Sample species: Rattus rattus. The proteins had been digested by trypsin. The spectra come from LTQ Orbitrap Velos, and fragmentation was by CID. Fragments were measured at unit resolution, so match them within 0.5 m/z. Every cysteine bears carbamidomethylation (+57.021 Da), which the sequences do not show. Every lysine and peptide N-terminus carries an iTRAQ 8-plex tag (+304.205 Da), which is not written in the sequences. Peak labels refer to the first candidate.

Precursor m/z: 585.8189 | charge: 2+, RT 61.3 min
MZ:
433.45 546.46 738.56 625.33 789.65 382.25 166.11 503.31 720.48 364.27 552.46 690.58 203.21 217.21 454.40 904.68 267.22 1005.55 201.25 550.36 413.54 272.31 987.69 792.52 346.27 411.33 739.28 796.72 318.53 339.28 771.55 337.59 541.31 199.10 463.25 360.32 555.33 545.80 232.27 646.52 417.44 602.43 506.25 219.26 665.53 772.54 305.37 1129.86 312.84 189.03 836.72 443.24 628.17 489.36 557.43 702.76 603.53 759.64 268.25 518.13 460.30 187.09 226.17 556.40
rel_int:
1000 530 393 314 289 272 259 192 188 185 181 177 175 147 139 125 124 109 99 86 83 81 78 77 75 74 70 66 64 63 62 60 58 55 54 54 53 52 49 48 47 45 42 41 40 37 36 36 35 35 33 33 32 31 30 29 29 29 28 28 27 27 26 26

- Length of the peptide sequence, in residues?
  8 residues long.

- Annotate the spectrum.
  y1 166.11; y2 267.22; y3-H2O 364.27; y3 382.25; b1 433.45; y4-H2O 463.25; b2 546.46; y5-H2O 550.36; y6 625.33; b4 690.58; y7-H2O 720.48; y7 738.56; b5-H2O 771.55; b5 789.65; b6 904.68; b7-H2O 987.69; b7 1005.55

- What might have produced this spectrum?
  QIGSVDTF
Match probability: 0.99
Close rivals: -